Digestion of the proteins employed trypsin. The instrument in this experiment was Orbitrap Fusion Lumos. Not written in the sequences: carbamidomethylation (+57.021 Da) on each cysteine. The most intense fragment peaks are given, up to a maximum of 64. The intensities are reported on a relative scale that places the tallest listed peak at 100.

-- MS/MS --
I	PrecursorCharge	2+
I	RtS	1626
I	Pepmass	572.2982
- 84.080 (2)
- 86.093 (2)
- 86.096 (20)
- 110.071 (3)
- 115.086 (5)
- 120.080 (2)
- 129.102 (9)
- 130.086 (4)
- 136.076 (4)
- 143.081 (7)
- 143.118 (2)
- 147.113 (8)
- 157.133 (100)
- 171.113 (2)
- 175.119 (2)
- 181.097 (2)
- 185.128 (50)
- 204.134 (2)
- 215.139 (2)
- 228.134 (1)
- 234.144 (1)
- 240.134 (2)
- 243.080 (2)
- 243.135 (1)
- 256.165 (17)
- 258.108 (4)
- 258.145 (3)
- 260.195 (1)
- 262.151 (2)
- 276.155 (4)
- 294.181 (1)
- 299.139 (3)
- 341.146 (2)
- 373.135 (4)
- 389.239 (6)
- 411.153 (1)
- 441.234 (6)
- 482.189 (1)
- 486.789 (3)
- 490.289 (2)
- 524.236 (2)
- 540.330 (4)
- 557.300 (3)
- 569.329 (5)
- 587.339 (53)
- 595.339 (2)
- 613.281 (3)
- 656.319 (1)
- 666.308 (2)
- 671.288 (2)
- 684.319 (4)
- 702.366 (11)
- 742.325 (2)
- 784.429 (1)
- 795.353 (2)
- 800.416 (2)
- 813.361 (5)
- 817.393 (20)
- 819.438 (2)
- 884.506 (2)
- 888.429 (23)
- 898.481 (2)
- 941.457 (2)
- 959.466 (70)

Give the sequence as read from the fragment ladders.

The precursor's neutral mass is 1142.582 Da, given m/z 572.2982 and charge 2+.

Here is the y series, read from the C-terminus and starting from water plus a proton (19.018):
y1 147.113: +128.095 = K
y2 276.155: +129.042 = E
y3 389.239: +113.084 = L/I
y4 490.289: +101.050 = T
y5 587.339: +97.050 = P
y6 702.366: +115.027 = D
y7 817.393: +115.027 = D
y8 888.429: +71.036 = A
y9 959.466: +71.037 = A
From the end of the y ladder to the whole peptide (MH+): 184.12 = tentatively A + L/I, order unknown

b ladder (N-terminus first), start = proton (1.007):
b2 185.128: +184.121 = tentatively A + L/I, order unknown
b3 256.165: +71.037 = A

From these steps alone: <gap 184.121>AADDPTLEK. Leu and Ile weigh the same, so both are written L.

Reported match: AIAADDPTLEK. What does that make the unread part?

AI weighs 184.121, for the gap of 184.121.
Whole peptide: calculated 1142.582 Da, measured 1142.582.

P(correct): 99%
Peak identities: 157.133 [a2] | 959.466 [y9] | 587.339 [y5] | 185.128 [b2] | 888.429 [y8] | 817.393 [y7] | 86.096 [L/I immonium] | 256.165 [b3] | 702.366 [y6] | 129.102 [y1-H2O] | 147.113 [y1] | 143.081 [int(AA)] | 389.239 [y3] | 441.234 [int(PTLE)] | 569.329 [y5-H2O] | 115.086 [int(AA-CO)] | 373.135 [int(AADD)] | 130.086 [y1-NH3] | 258.108 [int(AAD)] | 276.155 [y2] | 258.145 [y2-H2O] | 215.139 [int(TL)] | 941.457 [y9-H2O] | 490.289 [y4] | 84.080 [K-NH3 immonium] | 243.135 [int(LE)]